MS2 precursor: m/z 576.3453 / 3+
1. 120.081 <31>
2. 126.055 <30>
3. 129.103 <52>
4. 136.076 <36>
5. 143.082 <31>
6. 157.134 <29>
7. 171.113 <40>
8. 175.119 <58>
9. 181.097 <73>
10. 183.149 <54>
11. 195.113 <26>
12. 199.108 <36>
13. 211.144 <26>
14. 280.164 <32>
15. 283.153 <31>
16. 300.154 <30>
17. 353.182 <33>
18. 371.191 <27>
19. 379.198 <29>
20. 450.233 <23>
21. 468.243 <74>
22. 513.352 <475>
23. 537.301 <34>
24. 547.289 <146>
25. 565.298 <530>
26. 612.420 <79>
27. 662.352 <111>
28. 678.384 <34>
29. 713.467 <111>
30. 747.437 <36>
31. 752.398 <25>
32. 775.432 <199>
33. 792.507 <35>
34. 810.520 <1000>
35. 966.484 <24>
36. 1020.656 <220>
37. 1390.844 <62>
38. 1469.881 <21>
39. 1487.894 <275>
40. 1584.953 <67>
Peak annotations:
y1 +R: 175.12
y4 +PLK: 513.35
y5 +V: 612.42
y6 +T: 713.47
y7 +P: 810.52
y9 +PL: 1020.66
y13: 1390.84
y14 +P: 1487.89
y15 +P: 1584.95
b2 +AA: 143.08
y7-H2O: 792.51
y14-H2O: 1469.88
int PT-CO: 171.11
int PT-H2O: 181.10
int PL-CO: 183.15
int PP: 195.11
int PT: 199.11
int PL: 211.14
int PSSV: 371.19
int PPPS: 379.20
int PPSSV: 468.24
int PPPSSV: 565.30
Sequence: AAPPPSSVPLPTVPLKR
Conf.: 0.99
Other contenders: none close
Modified residues: none
Molecular formula: C80H135N21O21
Bonds covered: 9 of 16
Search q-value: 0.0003
Residues the ladder does not order: P5-V8, P9-L10, P14-K16

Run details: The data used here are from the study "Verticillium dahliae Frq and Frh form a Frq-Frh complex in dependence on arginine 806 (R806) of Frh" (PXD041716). The sample was sourced from Verticillium dahliae JR2. The sample: strain: JR2; material: mycelium; medium: simulated xylem medium; time: 2 days; extract: GFP pull-down eluate. Protease: trypsin. The spectra were recorded on Q Exactive HF. Fragment m/z values are singly charged equivalents where a charge could be assigned, and as recorded otherwise.